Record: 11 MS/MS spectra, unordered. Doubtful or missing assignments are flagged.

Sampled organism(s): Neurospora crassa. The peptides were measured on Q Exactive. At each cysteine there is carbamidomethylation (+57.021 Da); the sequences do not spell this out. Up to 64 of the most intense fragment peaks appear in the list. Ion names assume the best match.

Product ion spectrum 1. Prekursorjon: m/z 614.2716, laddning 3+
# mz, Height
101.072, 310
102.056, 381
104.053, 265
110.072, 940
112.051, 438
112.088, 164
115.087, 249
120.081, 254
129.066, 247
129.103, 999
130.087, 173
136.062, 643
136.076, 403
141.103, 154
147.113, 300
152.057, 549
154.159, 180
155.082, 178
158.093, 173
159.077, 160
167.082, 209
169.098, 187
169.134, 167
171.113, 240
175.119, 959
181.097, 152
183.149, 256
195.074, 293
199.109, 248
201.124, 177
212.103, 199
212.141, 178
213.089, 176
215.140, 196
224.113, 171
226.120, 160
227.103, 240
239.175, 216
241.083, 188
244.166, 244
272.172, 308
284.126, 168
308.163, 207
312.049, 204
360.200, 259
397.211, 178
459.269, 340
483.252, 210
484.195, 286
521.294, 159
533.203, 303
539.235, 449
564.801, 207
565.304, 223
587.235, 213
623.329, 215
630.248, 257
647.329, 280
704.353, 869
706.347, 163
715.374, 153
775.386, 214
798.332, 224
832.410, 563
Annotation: y1 +R (175.119), y3 +NA (360.200), y4 +V (459.269), y6 +GM (647.329), y7 +G (704.353), y8 +A (775.386), y9 +G (832.410), y1-17 (158.093), b5-98 (533.203), imm(M) (104.053), imm(R-17) (112.088)
Possible peptides:
  SM(ox)TNT(ph)PPALGAGGMVNAR | 0.60
  S(ph)M(ox)TNTPPALGAGGMVNAR | 0.35
These differ only in where the modification sits.
Measured neutral mass: 1839.793 Da

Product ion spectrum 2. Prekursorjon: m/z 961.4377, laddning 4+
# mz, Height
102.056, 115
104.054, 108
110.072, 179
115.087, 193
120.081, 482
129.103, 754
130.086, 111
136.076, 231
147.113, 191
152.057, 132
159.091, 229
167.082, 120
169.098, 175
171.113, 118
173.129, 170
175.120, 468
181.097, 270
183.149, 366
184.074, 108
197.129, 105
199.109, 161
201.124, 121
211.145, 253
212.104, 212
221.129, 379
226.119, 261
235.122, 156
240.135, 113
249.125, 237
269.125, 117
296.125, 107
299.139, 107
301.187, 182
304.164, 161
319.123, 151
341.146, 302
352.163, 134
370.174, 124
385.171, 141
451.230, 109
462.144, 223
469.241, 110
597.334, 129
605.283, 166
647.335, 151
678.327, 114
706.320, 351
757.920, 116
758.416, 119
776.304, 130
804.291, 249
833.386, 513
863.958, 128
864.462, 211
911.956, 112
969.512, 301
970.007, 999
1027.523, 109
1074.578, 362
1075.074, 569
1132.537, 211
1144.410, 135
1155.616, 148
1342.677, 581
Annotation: nothing assigned
Possible peptides: unknown
Measured neutral mass: 3841.722 Da

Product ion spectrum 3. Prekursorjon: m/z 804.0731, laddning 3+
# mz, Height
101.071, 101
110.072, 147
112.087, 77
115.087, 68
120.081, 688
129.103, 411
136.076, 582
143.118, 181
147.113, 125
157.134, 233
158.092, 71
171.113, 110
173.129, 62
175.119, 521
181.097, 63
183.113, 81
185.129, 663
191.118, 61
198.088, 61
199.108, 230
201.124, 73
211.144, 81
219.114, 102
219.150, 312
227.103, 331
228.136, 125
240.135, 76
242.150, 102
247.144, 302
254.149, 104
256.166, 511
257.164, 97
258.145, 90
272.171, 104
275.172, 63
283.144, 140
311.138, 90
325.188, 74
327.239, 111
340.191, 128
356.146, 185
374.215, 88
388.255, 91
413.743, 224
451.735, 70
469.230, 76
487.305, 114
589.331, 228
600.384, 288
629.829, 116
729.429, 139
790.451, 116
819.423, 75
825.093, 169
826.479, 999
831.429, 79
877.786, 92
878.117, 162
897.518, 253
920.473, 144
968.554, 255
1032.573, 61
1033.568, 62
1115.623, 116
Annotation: nothing assigned
Possible peptides: unknown
Measured neutral mass: 2409.197 Da

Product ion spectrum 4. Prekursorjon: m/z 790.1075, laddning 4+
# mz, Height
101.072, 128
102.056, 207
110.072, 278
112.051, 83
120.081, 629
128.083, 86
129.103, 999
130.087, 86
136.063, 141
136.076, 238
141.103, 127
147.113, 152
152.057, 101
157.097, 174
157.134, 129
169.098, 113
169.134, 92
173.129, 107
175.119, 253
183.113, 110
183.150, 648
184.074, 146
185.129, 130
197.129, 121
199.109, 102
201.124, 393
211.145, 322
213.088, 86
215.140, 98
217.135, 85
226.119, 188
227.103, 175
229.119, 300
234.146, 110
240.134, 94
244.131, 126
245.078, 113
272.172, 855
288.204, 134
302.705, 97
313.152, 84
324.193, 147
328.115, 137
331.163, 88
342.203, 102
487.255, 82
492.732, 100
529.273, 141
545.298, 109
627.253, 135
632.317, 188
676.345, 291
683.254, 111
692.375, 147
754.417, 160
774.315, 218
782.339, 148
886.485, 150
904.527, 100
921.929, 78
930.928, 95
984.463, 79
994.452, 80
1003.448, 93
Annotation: nothing assigned
Possible peptides: no confident match
Measured neutral mass: 3156.401 Da

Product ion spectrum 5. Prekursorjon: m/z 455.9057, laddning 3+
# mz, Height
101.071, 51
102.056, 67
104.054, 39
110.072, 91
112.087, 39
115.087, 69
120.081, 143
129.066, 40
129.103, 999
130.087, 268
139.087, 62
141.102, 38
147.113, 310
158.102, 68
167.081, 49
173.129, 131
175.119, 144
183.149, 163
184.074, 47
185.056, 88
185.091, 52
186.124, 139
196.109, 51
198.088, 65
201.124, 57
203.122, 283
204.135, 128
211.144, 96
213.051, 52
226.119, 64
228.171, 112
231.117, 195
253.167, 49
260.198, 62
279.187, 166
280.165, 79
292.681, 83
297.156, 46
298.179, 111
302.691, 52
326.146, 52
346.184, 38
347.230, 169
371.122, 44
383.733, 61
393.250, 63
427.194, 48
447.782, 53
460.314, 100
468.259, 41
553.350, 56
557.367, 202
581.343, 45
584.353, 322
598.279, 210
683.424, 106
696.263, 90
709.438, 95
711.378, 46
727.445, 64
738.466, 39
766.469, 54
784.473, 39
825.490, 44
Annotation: y1 +K (147.113), y2 +L (260.198), y3 +S (347.230), y4 +I (460.314), b2 +VK (228.171), y1-18 (129.103), y1-17 (130.087), b2-17 (211.144), b3-18^2 (141.102), imm(M) (104.054), imm(H) (110.072), imm(R-17) (112.087)
Possible peptides:
  VKARHS(ph)M(ox)ISLK | 0.95
Theoretical neutral mass: 1364.7000 Da | Precursor error: -3.4 ppm | Share of listed intensity explained: 34% | Measured neutral mass: 1364.695 Da | Stretches of unproven order: V1-K2, A3-M7

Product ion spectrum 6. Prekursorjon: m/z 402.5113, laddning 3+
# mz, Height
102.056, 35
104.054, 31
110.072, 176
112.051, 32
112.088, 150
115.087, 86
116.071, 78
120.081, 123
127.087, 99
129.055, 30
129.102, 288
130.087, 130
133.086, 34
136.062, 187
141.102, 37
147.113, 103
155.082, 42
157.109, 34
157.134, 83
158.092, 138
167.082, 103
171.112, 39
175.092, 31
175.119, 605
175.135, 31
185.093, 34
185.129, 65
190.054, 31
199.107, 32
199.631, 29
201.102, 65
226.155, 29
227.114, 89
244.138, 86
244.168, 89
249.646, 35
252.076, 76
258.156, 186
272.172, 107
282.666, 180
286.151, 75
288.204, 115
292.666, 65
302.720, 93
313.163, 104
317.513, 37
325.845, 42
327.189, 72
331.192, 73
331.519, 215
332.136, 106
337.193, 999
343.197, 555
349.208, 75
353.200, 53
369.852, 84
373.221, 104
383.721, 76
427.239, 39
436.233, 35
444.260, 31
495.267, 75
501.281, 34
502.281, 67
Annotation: nothing assigned
Possible peptides: unassigned
Measured neutral mass: 1204.512 Da

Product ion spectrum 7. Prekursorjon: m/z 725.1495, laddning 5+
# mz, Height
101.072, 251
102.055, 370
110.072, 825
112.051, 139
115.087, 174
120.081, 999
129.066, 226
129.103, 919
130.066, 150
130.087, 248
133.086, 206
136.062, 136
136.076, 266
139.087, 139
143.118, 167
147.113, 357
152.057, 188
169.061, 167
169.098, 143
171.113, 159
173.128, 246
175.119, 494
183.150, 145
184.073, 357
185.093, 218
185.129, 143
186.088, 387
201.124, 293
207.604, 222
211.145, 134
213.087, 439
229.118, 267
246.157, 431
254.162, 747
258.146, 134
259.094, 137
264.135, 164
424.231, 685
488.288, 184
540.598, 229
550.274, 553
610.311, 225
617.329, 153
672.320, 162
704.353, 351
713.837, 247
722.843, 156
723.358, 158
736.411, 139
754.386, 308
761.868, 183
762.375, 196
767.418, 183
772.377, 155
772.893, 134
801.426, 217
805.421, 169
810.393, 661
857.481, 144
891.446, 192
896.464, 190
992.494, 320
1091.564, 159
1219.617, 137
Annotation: nothing assigned
Possible peptides: not identified
Measured neutral mass: 3620.711 Da

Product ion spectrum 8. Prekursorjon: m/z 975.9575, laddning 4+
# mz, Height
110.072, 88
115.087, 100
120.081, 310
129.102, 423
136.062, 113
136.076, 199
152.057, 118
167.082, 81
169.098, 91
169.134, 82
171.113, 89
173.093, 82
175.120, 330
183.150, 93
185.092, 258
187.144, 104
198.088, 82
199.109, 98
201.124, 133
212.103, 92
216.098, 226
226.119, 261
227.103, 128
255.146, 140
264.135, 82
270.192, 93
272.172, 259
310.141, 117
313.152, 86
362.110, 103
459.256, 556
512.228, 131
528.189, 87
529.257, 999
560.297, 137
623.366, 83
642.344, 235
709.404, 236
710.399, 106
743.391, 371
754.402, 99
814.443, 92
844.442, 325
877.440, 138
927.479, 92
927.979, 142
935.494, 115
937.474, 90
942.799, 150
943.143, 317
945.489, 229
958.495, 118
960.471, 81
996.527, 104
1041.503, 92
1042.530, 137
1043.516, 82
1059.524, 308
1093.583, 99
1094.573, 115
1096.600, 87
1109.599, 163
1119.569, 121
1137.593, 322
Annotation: nothing assigned
Possible peptides: unknown
Measured neutral mass: 3899.801 Da

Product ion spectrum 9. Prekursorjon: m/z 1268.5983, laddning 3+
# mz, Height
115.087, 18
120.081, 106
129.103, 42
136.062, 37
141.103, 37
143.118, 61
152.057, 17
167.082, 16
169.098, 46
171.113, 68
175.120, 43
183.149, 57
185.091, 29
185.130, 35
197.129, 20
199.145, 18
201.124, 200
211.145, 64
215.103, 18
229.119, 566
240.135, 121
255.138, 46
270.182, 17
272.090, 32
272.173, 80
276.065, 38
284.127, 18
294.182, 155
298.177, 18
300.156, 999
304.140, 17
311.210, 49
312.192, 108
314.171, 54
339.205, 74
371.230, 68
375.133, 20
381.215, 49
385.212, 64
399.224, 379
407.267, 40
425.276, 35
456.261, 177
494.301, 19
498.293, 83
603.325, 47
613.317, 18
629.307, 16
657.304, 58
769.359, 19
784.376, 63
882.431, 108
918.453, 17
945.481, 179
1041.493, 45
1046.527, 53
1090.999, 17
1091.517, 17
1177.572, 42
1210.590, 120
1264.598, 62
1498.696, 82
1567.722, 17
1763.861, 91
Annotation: nothing assigned
Possible peptides: no reliable match
Measured neutral mass: 3802.773 Da

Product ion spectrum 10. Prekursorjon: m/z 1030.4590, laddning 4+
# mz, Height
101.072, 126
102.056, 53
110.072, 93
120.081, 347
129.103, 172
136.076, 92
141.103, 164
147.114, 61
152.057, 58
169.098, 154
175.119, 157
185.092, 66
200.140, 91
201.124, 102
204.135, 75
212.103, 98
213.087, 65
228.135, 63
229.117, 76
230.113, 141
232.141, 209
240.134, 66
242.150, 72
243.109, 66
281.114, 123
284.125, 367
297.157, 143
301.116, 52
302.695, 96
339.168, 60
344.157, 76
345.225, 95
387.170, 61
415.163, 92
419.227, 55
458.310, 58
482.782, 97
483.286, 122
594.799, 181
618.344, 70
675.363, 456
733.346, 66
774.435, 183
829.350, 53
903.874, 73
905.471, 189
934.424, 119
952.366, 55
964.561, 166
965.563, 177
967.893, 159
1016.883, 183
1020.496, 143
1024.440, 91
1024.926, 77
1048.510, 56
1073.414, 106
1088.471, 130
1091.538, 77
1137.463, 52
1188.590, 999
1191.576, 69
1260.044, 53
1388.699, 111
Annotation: nothing assigned
Possible peptides: no peptide assigned
Measured neutral mass: 4117.807 Da

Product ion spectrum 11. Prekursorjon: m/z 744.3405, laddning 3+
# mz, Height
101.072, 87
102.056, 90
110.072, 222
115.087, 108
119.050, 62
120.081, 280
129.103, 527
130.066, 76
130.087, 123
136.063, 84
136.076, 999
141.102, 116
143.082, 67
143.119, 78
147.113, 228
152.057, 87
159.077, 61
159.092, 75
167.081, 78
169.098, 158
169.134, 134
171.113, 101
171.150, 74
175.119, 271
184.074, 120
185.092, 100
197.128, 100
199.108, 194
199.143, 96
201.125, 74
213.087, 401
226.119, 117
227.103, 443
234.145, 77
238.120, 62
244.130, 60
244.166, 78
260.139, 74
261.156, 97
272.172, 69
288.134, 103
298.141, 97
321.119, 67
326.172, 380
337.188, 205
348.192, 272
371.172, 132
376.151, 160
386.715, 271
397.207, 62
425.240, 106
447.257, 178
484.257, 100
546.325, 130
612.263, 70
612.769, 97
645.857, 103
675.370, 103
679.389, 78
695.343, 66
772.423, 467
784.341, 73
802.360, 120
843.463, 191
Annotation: y1 +K (147.113), y2 +N (261.156), y3 +S (348.192), y4 +V (447.257), y5 +V (546.325), y6 +E (675.370), y7 +P (772.423), y7^2 (386.715), y8 +A (843.463), b2 +TW (288.134), y1-18 (129.103), y1-17 (130.087), y2-17 (244.130), b3-18 (371.172), b4-18 (484.257), b7-98 (802.360), a2 (260.139), internal APE (298.141), internal PEV (326.172), internal PDY (376.151), internal APEV (397.207), internal PEVV (425.240), imm(E) (102.056), imm(Y) (136.076), imm(W) (159.092)
Possible peptides:
  TWTLCGT(ph)PDYLAPEVVSNK | 0.60
  TWT(ph)LCGTPDYLAPEVVSNK | 0.25
  TWTLCGTPDY(ph)LAPEVVSNK | 0.05
These differ only in where the modification sits.
Measured neutral mass: 2230.000 Da